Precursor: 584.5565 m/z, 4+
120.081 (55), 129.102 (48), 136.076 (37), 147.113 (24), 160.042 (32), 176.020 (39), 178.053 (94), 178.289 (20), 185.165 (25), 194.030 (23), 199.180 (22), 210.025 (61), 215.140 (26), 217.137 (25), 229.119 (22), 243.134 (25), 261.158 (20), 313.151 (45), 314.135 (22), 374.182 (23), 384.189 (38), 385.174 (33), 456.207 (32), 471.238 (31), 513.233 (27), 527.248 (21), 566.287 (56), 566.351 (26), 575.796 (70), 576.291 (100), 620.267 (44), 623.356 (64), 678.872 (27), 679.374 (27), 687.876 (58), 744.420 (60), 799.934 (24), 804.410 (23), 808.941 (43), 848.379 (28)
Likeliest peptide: QSGEAFVELESEDDVKLALKK, probability 90%
PTMs: none
Calculated mass: 2334.1955 Da
Error: +0.6 ppm
Intensity explained: 33%
Bonds covered: 6 of 20
Observed mass: 2334.197 Da
Peak assignments:
120.081 55 Imm-F
129.102 48 y(1)-H2O
136.076 37 none
147.113 24 y(1)
160.042 32 none
176.020 39 none
178.053 94 none
178.289 20 none
185.165 25 none
194.030 23 none
199.180 22 none
210.025 61 none
215.140 26 none
217.137 25 none
229.119 22 none
243.134 25 none
261.158 20 none
313.151 45 none
314.135 22 none
374.182 23 none
384.189 38 none
385.174 33 none
456.207 32 none
471.238 31 none
513.233 27 none
527.248 21 none
566.287 56 none
566.351 26 none
575.796 70 none
576.291 100 none
620.267 44 b(6)
623.356 64 y(11) 2+
678.872 27 y(12)-H2O 2+
679.374 27 y(12)-H2O 2+ M+1
687.876 58 y(12) 2+
744.420 60 y(13) 2+
799.934 24 y(14)-H2O 2+
804.410 23 none
808.941 43 y(14) 2+
848.379 28 b(8)

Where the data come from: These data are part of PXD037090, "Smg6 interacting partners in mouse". organism=Mus musculus. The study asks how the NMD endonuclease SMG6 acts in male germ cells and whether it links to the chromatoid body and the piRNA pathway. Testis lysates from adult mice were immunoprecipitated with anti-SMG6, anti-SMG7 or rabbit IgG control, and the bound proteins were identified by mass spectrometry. Proteolysis was carried out with trypsin. The instrument in this experiment was LTQ Orbitrap Elite; ions were fragmented by HCD.